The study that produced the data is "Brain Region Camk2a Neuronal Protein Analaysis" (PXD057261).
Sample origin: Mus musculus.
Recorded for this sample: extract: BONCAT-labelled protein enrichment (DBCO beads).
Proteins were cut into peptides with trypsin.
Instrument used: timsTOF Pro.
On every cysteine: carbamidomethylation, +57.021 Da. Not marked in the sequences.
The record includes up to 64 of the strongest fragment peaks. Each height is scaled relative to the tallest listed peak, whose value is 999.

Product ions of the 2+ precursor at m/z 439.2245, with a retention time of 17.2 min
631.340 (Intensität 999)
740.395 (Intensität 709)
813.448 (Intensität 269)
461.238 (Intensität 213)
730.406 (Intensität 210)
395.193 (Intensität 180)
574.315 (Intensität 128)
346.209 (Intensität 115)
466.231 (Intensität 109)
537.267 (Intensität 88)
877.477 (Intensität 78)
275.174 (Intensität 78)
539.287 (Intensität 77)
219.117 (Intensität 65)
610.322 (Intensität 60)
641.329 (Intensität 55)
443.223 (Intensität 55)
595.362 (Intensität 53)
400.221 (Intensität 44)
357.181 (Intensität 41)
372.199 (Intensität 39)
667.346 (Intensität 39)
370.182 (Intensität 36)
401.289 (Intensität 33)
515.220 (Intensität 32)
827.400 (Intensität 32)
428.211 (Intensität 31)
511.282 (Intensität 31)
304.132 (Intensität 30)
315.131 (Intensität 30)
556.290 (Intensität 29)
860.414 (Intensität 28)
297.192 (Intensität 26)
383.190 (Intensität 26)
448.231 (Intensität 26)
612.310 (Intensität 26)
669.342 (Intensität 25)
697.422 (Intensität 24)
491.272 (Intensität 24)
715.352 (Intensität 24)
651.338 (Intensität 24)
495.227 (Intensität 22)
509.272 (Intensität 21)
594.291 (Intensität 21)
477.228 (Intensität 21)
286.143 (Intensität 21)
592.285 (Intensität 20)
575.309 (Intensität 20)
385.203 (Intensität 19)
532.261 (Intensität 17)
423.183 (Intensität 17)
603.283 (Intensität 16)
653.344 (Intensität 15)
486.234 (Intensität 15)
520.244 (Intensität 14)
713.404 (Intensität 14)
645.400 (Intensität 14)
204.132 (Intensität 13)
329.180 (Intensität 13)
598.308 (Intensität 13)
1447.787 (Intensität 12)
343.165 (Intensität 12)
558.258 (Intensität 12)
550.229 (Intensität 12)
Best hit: M[Oxidation]VGLDAAGK [99%]
Modifications: oxidation on M1
Error: -3.5 ppm
Intensity explained: 44%
Bond coverage: 7 of 8
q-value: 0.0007
Measured neutral mass: 876.434 Da
Labelled peaks: 204.13 -> y2; 219.12 -> a2; 275.17 -> y3; 304.13 -> b3; 315.13 -> DAAG internal; 329.18 -> y4-NH3; 346.21 -> y4; 443.22 -> y5-H2O; 461.24 -> y5; 574.32 -> y6; 603.28 -> b6; 610.32 -> b7-CH4SO; 631.34 -> y7; 730.41 -> y8